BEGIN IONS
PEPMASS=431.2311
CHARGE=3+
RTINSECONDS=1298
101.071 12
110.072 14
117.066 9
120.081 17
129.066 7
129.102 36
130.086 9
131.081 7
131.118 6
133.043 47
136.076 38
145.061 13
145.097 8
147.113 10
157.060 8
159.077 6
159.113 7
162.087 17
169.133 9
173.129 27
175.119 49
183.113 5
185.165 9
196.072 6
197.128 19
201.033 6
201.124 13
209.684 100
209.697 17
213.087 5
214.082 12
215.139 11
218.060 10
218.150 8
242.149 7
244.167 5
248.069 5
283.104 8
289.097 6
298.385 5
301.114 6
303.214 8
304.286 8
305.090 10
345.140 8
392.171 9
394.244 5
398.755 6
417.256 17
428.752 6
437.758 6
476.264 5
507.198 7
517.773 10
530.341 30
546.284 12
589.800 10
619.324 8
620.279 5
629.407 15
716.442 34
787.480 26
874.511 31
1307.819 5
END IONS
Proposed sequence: ISGC[+57.0215]SASVLNKR
Confidence in the match: secure, 99%
Mods: carbamidomethylation on C4
Formula: C52H94N18O18S
Theoretical neutral mass: 1290.6714 Da
Matched intensity: 40%
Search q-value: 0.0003
Precursor neutral mass: 1290.671 Da
Order not fixed by the main ion series: none
Labelled peaks: 133.043 imm(C(cam)), 173.129 a2, 175.119 y1, 183.113 b2-H2O, 201.124 b2, 303.214 y2, 305.090 internal SGC[+57.0215], 394.244 y7^2, 417.256 y3, 428.752 y8-H2O^2, 437.758 y8^2, 517.773 y9^2, 530.341 y4, 546.284 y10^2, 589.800 y11^2, 629.407 y5, 716.442 y6, 787.480 y7, 874.511 y8

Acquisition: Material from Macrostomum lignano was analysed. Conditions of this sample: strain: DV1. Protease used: trypsin. Mass spectrometer Q Exactive, fragmentation HCD.